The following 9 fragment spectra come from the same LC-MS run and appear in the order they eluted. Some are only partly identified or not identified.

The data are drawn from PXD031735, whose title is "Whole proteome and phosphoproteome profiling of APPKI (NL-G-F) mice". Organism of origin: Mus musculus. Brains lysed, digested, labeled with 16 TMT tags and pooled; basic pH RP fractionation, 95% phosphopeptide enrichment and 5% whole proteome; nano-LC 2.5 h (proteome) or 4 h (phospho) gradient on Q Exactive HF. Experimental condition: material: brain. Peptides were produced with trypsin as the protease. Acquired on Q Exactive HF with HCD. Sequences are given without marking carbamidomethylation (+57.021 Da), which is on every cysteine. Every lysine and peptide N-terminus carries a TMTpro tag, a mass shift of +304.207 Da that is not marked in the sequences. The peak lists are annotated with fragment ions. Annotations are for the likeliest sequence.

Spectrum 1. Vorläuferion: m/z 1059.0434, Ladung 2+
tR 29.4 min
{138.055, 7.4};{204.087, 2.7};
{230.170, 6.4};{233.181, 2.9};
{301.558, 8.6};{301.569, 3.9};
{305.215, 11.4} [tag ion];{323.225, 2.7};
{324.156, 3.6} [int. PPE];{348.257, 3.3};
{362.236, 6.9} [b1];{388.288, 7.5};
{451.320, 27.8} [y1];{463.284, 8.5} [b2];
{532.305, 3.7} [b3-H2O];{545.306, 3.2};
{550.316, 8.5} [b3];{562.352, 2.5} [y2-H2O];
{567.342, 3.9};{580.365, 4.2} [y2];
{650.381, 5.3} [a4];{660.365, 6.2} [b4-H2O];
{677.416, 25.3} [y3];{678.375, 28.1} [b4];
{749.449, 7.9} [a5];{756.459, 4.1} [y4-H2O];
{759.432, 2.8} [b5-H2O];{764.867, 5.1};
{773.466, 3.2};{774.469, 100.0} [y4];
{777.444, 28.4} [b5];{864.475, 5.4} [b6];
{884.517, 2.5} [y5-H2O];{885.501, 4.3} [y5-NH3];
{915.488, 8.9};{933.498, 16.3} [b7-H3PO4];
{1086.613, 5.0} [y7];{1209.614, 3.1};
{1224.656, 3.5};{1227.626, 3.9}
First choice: GTSQVSS(ph)PSQPPEK, 98%
Chemical formula: C75[13C]14H148N19[15N]4O33P; Cleavages seen: 11 of 13; From protein: [F-actin]-monooxygenase MICAL3 (Mical3, Q8CJ19); Neutral mass: 2116.072 Da; Stretches of unproven order: P8-Q10

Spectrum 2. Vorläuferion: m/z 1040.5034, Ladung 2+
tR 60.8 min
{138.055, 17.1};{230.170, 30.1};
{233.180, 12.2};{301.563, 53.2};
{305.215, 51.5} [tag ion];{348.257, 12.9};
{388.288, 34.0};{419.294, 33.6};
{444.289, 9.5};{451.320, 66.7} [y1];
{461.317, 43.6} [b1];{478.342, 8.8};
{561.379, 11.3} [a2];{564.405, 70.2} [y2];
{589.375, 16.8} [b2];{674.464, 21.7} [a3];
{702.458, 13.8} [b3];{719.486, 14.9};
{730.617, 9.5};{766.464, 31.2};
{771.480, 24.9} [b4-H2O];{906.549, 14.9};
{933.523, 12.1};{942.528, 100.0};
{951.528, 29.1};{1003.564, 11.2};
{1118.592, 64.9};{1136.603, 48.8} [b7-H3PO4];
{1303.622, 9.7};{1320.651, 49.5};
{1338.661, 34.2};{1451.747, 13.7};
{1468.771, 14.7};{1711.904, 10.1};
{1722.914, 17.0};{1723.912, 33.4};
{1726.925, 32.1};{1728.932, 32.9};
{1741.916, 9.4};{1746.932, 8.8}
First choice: RQLSYS(ph)DS(ph)DLK, 35% or RQLS(ph)YSDS(ph)DLK, 30% or RQLS(ph)YS(ph)DSDLK, 15% or RQLSY(ph)S(ph)DSDLK, 10%
The doubt is over which residue is modified.
From protein: Protein tyrosine phosphatase domain-containing protein 1 (Ptpdc1, Q6NZK8); Neutral mass: 2078.992 Da

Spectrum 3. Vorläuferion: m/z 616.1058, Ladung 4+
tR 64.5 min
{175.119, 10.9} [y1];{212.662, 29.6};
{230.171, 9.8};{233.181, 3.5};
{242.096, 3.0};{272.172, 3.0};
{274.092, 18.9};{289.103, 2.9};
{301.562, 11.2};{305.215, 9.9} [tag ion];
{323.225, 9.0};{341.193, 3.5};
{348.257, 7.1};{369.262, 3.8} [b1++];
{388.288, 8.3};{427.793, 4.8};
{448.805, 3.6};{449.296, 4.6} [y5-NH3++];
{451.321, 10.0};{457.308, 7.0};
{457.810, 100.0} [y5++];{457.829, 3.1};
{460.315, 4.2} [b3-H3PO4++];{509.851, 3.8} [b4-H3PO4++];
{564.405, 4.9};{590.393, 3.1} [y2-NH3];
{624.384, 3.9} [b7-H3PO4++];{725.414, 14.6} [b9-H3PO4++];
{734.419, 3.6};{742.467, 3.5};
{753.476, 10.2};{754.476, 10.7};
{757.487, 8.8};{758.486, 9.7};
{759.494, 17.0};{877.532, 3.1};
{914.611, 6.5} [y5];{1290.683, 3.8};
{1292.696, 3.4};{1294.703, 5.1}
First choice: KLS(ph)VGGDSDPPLKR, 90%
Chemical formula: C87[13C]21H185N22[15N]6O33P; Cleavages seen: 3 of 13; From protein: Zinc finger CCCH domain-containing protein 11A (Zc3h11a, Q6NZF1); Neutral mass: 2460.394 Da; Stretches of unproven order: L2-D9, P10-K13

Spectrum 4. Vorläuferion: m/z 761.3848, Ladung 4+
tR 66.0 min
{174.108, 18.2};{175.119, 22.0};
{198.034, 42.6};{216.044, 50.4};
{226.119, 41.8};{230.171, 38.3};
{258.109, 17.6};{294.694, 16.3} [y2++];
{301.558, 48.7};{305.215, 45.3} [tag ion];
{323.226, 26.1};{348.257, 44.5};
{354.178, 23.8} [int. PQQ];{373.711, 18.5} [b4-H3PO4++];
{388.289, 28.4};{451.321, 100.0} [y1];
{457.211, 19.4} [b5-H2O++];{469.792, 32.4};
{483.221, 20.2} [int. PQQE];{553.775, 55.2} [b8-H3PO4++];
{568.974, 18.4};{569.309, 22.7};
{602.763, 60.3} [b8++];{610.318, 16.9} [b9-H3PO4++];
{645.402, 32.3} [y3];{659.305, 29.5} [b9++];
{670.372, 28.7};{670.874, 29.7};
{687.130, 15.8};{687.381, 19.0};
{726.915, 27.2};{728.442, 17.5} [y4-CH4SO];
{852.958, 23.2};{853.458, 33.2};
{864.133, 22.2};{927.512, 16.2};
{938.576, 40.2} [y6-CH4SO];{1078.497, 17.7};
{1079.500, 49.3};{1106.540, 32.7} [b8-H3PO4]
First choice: SRS(ph)ESSADIPQQELQPLM(ox)GHK, 50% or S(ph)RSESSADIPQQELQPLM(ox)GHK, 25% or SRSESS(ph)ADIPQQELQPLM(ox)GHK, 10% or SRSES(ph)SADIPQQELQPLM(ox)GHK, 5%
The doubt is over which residue is modified.
From protein: Sodium/hydrogen exchanger 5 (Slc9a5, B2RXE2); Neutral mass: 3041.510 Da

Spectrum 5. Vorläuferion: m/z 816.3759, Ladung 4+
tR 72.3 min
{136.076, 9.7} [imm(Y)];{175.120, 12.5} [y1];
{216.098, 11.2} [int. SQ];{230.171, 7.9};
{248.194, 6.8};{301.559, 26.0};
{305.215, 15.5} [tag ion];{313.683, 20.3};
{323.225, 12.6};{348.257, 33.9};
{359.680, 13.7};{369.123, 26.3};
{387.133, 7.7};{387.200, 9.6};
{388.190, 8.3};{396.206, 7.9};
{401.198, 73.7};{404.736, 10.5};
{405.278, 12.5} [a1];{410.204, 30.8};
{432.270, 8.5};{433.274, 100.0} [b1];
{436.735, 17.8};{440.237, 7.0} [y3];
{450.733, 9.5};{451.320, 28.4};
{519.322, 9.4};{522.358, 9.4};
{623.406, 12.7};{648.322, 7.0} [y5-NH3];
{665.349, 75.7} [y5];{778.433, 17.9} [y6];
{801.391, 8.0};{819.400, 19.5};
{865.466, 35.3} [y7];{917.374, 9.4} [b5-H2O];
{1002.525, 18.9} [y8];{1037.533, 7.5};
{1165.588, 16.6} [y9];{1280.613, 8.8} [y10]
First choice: QSS(ph)M(ox)TVVSQYDNLEDYHSLPQHQR, 30% or QS(ph)SM(ox)TVVSQYDNLEDYHSLPQHQR, 30% or QSSM(ox)T(ph)VVSQYDNLEDYHSLPQHQR, 10% or QSSM(ox)TVVSQY(ph)DNLEDYHSLPQHQR, 5%
The doubt is over which residue is modified.
From protein: Rho GTPase-activating protein 32 (Arhgap32, Q811P8); Neutral mass: 3261.474 Da

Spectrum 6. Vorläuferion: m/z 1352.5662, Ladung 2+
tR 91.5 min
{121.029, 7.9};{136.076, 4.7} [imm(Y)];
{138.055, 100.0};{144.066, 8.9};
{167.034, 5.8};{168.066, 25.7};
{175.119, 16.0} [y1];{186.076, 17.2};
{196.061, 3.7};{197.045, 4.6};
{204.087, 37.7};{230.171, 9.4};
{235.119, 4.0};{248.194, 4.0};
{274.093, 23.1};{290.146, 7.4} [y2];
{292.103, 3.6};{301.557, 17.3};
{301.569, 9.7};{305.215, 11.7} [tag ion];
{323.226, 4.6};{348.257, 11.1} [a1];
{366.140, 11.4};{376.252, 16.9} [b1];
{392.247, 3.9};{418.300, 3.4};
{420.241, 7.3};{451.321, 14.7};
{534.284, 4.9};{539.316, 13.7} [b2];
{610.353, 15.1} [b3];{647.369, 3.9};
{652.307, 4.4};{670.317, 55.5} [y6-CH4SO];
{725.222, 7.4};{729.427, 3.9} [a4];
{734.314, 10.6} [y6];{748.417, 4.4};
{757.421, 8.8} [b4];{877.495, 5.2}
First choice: AYAFWQS(ph)SEDAGTGDPM(ox)AEDR, 40% or AYAFWQSS(ph)EDAGTGDPM(ox)AEDR, 30% or AYAFWQSSEDAGT(ph)GDPM(ox)AEDR, 15%
The doubt is over which residue is modified.
From protein: Potassium voltage-gated channel subfamily KQT member 3 (Kcnq3, Q8K3F6); Neutral mass: 2703.118 Da

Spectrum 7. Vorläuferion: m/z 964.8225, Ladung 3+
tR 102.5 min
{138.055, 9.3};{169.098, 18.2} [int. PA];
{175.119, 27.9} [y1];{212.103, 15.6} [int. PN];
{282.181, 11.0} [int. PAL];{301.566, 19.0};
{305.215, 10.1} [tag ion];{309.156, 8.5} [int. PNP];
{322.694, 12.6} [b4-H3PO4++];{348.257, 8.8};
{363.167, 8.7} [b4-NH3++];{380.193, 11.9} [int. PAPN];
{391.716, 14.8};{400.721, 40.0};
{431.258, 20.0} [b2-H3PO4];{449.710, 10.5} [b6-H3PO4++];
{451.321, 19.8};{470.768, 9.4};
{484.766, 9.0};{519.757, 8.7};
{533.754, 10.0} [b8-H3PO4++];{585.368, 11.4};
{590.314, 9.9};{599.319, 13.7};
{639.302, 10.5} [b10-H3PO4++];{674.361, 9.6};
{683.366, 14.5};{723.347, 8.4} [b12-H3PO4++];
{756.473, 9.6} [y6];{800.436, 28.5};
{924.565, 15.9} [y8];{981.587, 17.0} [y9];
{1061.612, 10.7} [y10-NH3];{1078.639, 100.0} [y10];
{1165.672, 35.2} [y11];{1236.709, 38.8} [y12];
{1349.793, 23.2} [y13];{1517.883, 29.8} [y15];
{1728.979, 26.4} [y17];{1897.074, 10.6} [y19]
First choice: GS(ph)GRSS(ph)PAPNPALASPGPAQLQLVR, 85% or GS(ph)GRS(ph)SPAPNPALASPGPAQLQLVR, 15%
The doubt is over which residue is modified.
Chemical formula: C112[13C]7H201N35[15N]2O42P2; Cleavages seen: 11 of 24; From protein: KN motif and ankyrin repeat domain-containing protein 3 (Kank3, Q9Z1P7); Neutral mass: 2891.446 Da; Stretches of unproven order: G1-S6, P7-A8, P9-N10, P11-A12, P18-A19, Q20-V24

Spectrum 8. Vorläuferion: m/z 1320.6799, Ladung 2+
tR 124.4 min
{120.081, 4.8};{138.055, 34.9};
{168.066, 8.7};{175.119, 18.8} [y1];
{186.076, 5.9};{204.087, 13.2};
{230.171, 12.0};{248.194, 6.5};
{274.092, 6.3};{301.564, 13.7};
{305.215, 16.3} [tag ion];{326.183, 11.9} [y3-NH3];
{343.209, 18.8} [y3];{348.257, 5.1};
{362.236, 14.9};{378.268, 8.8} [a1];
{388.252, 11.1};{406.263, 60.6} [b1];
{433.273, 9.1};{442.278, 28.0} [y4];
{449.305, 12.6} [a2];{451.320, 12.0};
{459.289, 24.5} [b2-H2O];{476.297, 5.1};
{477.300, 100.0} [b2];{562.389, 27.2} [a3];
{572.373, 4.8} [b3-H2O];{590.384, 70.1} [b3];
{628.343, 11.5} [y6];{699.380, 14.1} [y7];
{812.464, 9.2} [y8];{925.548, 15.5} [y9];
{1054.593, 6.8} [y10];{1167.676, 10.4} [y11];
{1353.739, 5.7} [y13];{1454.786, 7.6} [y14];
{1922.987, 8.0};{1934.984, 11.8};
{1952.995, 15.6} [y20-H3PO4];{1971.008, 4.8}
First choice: TALPTS(ph)GSSTGELELLAGEVPAR, 30% or TALPT(ph)SGSSTGELELLAGEVPAR, 25% or TALPTSGS(ph)STGELELLAGEVPAR, 20% or TALPTSGSS(ph)TGELELLAGEVPAR, 15%
The doubt is over which residue is modified.
From protein: Epsin-1 (Epn1, Q80VP1); Neutral mass: 2639.345 Da

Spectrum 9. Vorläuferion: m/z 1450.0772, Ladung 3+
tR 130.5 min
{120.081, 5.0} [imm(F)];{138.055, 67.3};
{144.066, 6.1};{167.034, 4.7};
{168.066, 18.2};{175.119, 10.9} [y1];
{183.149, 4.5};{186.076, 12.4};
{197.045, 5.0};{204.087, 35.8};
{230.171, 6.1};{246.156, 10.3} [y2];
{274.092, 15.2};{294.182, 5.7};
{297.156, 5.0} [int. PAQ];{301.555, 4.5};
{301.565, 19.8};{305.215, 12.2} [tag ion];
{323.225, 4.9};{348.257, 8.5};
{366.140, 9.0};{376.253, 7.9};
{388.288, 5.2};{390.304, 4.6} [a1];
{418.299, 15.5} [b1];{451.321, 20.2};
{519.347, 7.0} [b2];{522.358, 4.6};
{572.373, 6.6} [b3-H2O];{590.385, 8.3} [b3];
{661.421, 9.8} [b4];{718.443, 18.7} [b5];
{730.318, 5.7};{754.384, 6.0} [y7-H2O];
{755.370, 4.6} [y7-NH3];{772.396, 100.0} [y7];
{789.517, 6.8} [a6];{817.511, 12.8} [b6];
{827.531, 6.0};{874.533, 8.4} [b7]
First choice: LTAAGVGPVQGEVLS(ph)PASDKGGLQS(ph)FLLDPAQTEAR, 40% or LTAAGVGPVQGEVLS(ph)PAS(ph)DKGGLQSFLLDPAQTEAR, 35% or LTAAGVGPVQGEVLSPAS(ph)DKGGLQS(ph)FLLDPAQTEAR, 10%
The doubt is over which residue is modified.
From protein: Erythrocyte membrane protein band 4.1 like 1 (Epb41l1, E9PV14); Neutral mass: 4347.210 Da